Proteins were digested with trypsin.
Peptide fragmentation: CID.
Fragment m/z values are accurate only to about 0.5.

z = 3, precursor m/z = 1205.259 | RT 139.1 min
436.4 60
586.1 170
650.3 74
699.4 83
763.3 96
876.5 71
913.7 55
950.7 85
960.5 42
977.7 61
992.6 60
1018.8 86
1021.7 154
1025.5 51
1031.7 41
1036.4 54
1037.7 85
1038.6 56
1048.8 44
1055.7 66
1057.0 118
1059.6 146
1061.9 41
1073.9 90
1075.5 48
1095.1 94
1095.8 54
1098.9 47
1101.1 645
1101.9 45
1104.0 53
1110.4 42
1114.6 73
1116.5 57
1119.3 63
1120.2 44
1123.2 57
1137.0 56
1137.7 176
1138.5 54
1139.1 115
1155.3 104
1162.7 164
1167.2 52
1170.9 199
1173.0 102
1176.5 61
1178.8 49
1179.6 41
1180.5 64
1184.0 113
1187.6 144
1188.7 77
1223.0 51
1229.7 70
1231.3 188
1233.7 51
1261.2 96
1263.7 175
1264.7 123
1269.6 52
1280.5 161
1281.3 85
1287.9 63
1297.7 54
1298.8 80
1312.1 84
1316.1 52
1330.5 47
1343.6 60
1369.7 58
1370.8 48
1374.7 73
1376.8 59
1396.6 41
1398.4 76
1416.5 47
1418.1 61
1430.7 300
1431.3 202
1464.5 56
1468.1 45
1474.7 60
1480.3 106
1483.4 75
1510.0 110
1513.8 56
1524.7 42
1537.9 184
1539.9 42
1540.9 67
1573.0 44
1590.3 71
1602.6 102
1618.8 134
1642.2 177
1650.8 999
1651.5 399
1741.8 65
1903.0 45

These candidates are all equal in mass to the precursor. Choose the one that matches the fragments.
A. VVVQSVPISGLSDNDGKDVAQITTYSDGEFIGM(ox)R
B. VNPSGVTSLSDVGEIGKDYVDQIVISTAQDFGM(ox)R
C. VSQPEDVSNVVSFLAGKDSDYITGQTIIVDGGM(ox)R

C - VSQPEDVSNVVSFLAGKDSDYITGQTIIVDGGM(ox)R. Matched b and y fragment ions: 5 for A, 5 for B and 23 for C.

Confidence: very high
Peaks accounted for: y4 = 436.4, y6 = 650.3, y7 = 763.3, y8 = 876.5, y9-NH3 = 960.5, y9 = 977.7, y19++ = 1021.7, y20++ = 1057.0, y11 = 1162.7, y12 = 1263.7, y12 M+1 = 1264.7, y24++ = 1280.5, b26++ = 1369.7, y13 = 1376.8, y27++ = 1430.7, y14 = 1539.9, b15 = 1573.0, b31++ = 1618.8, y31++ = 1650.8, y16 = 1741.8